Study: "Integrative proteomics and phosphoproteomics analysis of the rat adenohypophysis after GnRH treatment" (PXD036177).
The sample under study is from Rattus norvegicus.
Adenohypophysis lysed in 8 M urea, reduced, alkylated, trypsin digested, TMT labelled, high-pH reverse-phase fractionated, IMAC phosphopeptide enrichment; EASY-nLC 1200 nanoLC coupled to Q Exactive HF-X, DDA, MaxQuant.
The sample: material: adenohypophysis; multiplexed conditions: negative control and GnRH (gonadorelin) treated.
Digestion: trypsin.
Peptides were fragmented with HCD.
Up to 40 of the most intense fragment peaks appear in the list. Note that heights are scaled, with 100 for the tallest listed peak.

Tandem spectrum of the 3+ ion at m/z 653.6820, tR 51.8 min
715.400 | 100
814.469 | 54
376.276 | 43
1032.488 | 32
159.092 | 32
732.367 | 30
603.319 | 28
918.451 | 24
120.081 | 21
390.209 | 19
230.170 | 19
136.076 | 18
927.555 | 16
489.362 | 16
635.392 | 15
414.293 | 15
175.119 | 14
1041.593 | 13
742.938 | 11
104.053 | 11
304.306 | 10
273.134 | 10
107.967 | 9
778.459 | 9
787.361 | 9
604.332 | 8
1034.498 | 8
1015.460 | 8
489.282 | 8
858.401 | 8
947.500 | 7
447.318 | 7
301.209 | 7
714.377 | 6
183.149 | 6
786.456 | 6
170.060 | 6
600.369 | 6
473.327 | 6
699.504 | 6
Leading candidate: [TMT6plex]-AIWN[Deamidated]VINWENVSQR [0.99]
Theoretical neutral mass: 1958.0213 Da
Share of listed intensity explained: 62%
Cleavages seen: 12 of 13
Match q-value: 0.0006
Taxon: Rattus norvegicus
Stretches of unproven order: S12-Q13
Fragment annotation:
159.092: immonium W
175.119: y1
230.170: intact tag
301.209: b1
390.209: y3
414.293: b2
489.282: y4
600.369: b3
603.319: y5
715.400: b4
732.367: y6
814.469: b5
918.451: y7
927.555: b6
1015.460: y8-17
1032.488: y8
1041.593: b7